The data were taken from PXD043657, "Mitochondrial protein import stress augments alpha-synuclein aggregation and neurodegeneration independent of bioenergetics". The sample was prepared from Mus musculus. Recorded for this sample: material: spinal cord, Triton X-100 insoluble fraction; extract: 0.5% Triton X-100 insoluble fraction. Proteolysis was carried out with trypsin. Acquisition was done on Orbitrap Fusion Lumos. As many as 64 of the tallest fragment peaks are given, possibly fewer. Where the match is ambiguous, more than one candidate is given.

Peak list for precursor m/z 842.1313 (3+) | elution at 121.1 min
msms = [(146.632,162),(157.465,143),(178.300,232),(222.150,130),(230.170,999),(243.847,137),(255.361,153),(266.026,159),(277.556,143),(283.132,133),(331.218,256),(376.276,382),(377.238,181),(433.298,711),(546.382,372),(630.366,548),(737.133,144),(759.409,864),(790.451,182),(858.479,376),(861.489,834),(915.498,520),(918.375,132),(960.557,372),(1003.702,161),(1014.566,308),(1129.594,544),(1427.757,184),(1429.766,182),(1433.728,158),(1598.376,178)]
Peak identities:
ion	m/z
y1	376.276
y2	433.298
y3	546.382
y5	790.451
y6	861.489
y7	960.557
b1	331.218
b4	630.366
b5	759.409
b6	858.479
b7	915.498
b8	1014.566
b9	1129.594
b12	1427.757
whole tag	230.170
What it could be:
* [TMT6plex]-TLADEVGVDVAQHVAEDLGK[TMT6plex], probability 0.99
Chemical formula: C104[13C]8H184N26[15N]2O37; Share of listed intensity explained: 75%; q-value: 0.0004; Protein match: Trifunctional enzyme subunit alpha, mitochondrial (Hadha, Q8BMS1); Location: 586-605; Organism: Mus musculus; Measured neutral mass: 2523.372 Da